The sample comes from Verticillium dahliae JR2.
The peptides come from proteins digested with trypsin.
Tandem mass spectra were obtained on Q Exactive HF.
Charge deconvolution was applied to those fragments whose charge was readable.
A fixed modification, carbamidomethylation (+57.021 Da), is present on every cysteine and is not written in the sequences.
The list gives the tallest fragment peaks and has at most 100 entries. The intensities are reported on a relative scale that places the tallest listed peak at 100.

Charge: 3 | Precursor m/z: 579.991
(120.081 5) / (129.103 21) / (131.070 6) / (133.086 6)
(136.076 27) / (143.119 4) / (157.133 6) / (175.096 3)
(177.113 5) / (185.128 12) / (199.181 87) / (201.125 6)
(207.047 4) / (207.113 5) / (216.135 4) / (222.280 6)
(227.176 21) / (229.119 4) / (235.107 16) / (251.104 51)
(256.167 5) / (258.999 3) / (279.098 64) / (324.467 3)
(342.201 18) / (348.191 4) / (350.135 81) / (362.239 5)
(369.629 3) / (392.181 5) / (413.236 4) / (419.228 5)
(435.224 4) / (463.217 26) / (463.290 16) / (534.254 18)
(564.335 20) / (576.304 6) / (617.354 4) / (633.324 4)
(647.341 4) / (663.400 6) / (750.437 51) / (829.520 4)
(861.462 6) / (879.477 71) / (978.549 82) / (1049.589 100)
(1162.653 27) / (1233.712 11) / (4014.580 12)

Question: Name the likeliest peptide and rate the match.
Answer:
#1 LLDYALAVESVTTSKK	99%

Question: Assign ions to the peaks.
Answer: {"129.103": "y1-H2O", "136.076": "imm Y", "157.133": "int(AL-CO)", "185.128": "int(AL)", "199.181": "a2", "201.125": "int(VT)", "207.113": "int(YA-CO)", "216.135": "int(SK)", "227.176": "b2", "229.119": "int(LD)", "235.107": "int(YA)", "251.104": "int(DY-CO)", "256.167": "int(ALA)", "279.098": "int(DY)", "342.201": "b3", "348.191": "int(YAL)", "350.135": "int(DYA)", "362.239": "y3", "392.181": "int(LDY)", "413.236": "int(LAVE)", "419.228": "int(YALA)", "463.217": "int(LDYA)", "463.290": "y4", "564.335": "y5", "576.304": "b5", "617.354": "y12++", "663.400": "y6", "750.437": "y7", "861.462": "y8-H2O", "879.477": "y8", "978.549": "y9", "1049.589": "y10", "1162.653": "y11", "1233.712": "y12"}

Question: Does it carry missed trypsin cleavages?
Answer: 1, after K15.

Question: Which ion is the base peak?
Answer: The signal at m/z 1049.589 corresponds to y10, namely the last 10 residues (AVESVTTSKK), charge 1+.

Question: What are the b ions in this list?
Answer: b2, b3 and b5.